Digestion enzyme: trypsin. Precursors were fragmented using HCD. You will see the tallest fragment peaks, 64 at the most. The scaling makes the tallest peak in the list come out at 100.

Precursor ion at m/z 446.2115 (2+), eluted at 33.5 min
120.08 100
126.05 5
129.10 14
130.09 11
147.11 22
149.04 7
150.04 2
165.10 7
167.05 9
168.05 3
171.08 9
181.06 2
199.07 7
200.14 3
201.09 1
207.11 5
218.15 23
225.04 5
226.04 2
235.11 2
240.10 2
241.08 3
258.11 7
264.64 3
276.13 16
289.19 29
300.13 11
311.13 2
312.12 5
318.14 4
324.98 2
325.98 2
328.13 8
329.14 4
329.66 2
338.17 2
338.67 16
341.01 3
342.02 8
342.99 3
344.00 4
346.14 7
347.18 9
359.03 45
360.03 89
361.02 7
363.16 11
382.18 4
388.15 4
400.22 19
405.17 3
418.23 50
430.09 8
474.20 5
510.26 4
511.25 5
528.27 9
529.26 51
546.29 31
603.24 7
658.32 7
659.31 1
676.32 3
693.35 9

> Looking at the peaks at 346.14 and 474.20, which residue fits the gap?
Gap: 128.06 | Match: glutamine (Q) | Residue mass: 128.06

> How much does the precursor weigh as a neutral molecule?
The m/z less the proton mass (1.00728), all multiplied by 2, is 890.408 Da.

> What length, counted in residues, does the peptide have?
Length: 8 residues.

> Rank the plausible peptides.
1) [Gln->pyro-Glu]-QSFQEAAK 99%

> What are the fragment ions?
120.08: Imm-F
129.10: y1-H2O
130.09: y1-NH3
147.11: y1
171.08: a2
181.06: b2-H2O
199.07: b2
200.14: y2-H2O
201.09: int(EA)
207.11: int(SF-CO)
218.15: y2
235.11: int(SF)
240.10: int(QE-H2O)
258.11: int(QE)
264.64: y5-H2O²⁺
276.13: int(FQ)
289.19: y3
318.14: a3
328.13: b3-H2O
329.14: int(QEA)
338.17: y6-H2O²⁺
338.67: y6-NH3²⁺
346.14: b3
347.18: y6²⁺
363.16: int(SFQ)
400.22: y4-H2O
405.17: int(FQE)
418.23: y4
474.20: b4
528.27: y5-H2O
529.26: y5-NH3
546.29: y5
603.24: b5
693.35: y6

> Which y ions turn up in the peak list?
y1, y2, y3, y4, y5 and y6.

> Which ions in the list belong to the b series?
b2, b3, b4 and b5.

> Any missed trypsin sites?
Count: 0.